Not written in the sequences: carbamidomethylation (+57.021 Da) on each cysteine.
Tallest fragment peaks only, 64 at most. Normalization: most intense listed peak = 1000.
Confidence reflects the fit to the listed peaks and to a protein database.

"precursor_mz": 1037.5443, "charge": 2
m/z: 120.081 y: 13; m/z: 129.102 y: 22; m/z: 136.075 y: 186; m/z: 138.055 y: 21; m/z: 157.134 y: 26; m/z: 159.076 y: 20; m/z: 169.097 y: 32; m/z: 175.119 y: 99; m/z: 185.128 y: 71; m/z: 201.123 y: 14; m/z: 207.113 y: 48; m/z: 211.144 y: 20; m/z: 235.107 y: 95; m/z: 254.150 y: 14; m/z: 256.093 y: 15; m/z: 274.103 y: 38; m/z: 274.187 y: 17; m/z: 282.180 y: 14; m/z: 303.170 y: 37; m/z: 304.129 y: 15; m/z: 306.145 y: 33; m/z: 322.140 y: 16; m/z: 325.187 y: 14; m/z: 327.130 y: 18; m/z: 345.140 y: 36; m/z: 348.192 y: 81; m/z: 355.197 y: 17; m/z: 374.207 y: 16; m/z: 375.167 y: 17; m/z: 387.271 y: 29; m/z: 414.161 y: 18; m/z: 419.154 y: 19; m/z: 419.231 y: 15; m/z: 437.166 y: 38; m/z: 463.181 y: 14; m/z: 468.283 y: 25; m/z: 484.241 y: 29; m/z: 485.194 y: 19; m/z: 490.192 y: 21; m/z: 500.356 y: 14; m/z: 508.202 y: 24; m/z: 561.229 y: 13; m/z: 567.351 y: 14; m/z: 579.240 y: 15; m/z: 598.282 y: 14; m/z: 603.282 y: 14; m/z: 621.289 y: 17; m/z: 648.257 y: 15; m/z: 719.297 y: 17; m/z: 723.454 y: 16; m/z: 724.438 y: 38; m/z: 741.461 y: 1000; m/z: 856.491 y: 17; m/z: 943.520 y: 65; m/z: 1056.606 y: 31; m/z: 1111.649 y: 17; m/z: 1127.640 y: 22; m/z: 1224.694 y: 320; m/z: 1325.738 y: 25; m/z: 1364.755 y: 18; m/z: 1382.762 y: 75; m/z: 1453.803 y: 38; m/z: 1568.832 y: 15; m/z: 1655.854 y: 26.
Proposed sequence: IAYASDAGTPAISDPGSILVR, 0.99
Formula: C91H148N24O31; Mass error: -0.1 ppm; Bond coverage: 17 of 20; Species: Treponema denticola; Order not shown by the fragments: I1-A2, P15-S17
Fragment matches: 175.119 -> y1, 274.187 -> y2, 387.271 -> y3, 500.356 -> y4, 741.461 -> y7, 856.491 -> y8, 943.520 -> y9, 1056.606 -> y10, 1127.640 -> y11, 1224.694 -> y12, 1325.738 -> y13, 1382.762 -> y14, 1453.803 -> y15, 1568.832 -> y16, 1655.854 -> y17, 185.128 -> b2, 348.192 -> b3, 419.231 -> b4, 621.289 -> b6, 723.454 -> y7-H2O, 724.438 -> y7-NH3, 1364.755 -> y14-H2O, 603.282 -> b6-H2O, 157.134 -> a2, 159.076 -> internal AS, 169.097 -> internal PA, 201.123 -> internal IS, 207.113 -> internal AY-CO, 235.107 -> internal AY, 256.093 -> internal ASD-H2O, 274.103 -> internal ASD, 282.180 -> internal PAI, 304.129 -> internal YAS-H2O, 306.145 -> internal AYA, 322.140 -> internal YAS, 345.140 -> internal ASDA, 355.197 -> internal PGSI, 437.166 -> internal YASD, 468.283 -> internal PGSIL, 484.241 -> internal PAISD, 567.351 -> internal PGSILV, 136.075 -> imm Y

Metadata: Biological source: Treponema denticola ATCC 35405. SDS-PAGE for 6 min, in-gel trypsin digestion, Orbitrap (Q Exactive) LC-MS/MS, label-free quantification with MaxQuant. Conditions of this sample: strain: ATCC 35405. Enzyme: trypsin. Data were collected on Q Exactive.